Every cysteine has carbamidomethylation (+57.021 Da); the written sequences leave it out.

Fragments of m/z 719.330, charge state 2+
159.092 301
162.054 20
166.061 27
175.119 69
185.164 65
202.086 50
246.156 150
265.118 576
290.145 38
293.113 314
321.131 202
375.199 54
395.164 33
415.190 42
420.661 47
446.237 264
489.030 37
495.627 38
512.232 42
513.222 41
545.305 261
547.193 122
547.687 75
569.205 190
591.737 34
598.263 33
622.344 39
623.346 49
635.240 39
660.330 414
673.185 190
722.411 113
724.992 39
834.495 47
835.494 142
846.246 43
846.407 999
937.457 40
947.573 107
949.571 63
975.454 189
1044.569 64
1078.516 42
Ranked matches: {"(ac)-EKYEWDVAEAR": "90%"}
Mods: acetylation on the N-terminus; Monoisotopic mass: 1436.6572 Da; From protein: Elongation factor 2 (EEF2, P13639); Protein positions: 637-647; Measured neutral mass: 1436.645 Da
Peak assignments: immonium W 159.09; y1 175.12; y2 246.16; internal YE-CO 265.12; internal YE 293.11; y3 375.20; y7-NH3++ 415.19; y4 446.24; y5 545.31; y6 660.33; y7 846.41; y8 975.45

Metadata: This one is from Homo sapiens. The experiment used HCD for fragmentation.